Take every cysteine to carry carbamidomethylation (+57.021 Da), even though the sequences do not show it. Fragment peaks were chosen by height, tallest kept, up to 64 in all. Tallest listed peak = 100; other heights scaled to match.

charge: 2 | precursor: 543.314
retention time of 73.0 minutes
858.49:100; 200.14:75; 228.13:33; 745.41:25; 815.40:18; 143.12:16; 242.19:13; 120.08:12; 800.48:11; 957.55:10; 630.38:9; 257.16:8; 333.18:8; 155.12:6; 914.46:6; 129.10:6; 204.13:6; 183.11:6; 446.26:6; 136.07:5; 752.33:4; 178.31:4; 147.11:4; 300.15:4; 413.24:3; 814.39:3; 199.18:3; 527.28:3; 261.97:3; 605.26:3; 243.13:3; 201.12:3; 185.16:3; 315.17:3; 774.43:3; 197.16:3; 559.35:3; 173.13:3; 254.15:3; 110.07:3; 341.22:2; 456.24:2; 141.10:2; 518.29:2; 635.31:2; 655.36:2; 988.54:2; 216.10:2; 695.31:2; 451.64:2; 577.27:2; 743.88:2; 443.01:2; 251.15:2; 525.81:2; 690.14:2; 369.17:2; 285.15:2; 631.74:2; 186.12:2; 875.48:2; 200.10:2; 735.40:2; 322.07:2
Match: VQGLLEEIGK (80%); else VQGLLEIEGK (10%)
The peaks leave doubt about the order of one residue pair.
Observed mass: 1084.613 Da
Ion assignments (top candidate):
y8 858.49
a2 200.14
b2 228.13
a3 257.16
y1-H2O 129.10
y2 204.13
y4 446.26
y1 147.11
internal EIG 300.15
internal GLLE 413.24
internal LE 243.13
b3 285.15
y2-H2O 186.12

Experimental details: This one is from Homo sapiens. The sample was digested using trypsin. MS2 spectra: HCD, acquired on Orbitrap Fusion Lumos.